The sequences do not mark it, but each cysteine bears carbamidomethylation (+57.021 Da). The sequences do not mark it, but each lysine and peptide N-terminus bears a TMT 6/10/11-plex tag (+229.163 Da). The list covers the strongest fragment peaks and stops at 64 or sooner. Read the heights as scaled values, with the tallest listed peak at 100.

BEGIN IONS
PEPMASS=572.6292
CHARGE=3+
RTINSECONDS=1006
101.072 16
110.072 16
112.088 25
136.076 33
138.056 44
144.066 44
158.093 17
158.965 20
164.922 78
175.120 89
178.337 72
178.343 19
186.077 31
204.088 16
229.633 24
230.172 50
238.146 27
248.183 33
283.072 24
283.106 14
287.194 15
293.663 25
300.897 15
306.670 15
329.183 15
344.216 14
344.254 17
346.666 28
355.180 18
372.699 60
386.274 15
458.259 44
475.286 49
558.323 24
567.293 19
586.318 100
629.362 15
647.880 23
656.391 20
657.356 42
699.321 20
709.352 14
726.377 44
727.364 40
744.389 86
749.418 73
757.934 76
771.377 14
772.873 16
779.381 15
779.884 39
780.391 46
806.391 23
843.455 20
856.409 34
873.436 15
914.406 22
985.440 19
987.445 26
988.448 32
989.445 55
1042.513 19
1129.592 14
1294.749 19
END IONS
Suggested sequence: GGNQASVENGNAGRR - 99%
PTMs: only the fixed ones; Mass error: -0.2 ppm; Backbone bonds with an ion: 9 of 14; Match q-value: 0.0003; Protein: Extracellular superoxide dismutase [Cu-Zn] (SOD3, P08294); Residues: 190-204; Taxon: Homo sapiens; Measured neutral mass: 1714.866 Da; Order not fixed by the main ion series: N9-R14
Marked peaks: immonium Q = 101.072 | immonium R-NH3 = 112.088 | y1-NH3 = 158.093 | y1 = 175.120 | tag ion = 230.172 | b1 = 287.194 | b2 = 344.216 | y7 2+ = 372.699 | b3 = 458.259 | a4 = 558.323 | b4 = 586.318 | a5 = 629.362 | b5 = 657.356 | b6-H2O = 726.377 | b6-NH3 = 727.364 | b6 = 744.389 | b7 = 843.455 | y8-NH3 = 856.409 | y8 = 873.436 | y10-NH3 = 1042.513

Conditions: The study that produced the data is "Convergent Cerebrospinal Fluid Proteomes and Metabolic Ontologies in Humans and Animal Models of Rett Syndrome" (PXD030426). Species listed for the study: Homo sapiens and Rattus norvegicus. Protease used: trypsin. Mass spectrometer: Orbitrap Fusion Lumos. Fragmentation method: HCD.